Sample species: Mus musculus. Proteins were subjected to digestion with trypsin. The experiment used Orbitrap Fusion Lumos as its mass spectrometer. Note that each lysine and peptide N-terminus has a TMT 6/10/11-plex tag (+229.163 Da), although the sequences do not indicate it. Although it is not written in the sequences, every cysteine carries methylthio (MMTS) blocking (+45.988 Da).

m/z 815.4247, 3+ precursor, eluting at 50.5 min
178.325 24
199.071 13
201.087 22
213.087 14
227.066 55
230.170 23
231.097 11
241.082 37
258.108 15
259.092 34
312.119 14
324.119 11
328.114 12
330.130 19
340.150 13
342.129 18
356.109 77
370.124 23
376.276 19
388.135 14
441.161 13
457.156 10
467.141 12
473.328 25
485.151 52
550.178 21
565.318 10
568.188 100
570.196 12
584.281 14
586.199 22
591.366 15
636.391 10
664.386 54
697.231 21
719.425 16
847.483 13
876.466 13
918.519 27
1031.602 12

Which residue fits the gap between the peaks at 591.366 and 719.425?
That is a gap of 128.059, so it matches glutamine (Q) (residue mass 128.059).

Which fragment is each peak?
376.276 is y1, 591.366 is y3, 719.425 is y4, 847.483 is y5, 918.519 is y6, 1031.602 is y7, 565.318 is b3, 664.386 is b4, 876.466 is b6, 636.391 is a4, 230.170 is cleaved tag

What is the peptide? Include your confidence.
FTSVPDSM(ox)GM(ox)VLAQQNTK (confidence 0.99)

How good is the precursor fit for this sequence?
Expected m/z 815.4237; deviation +1.2 ppm.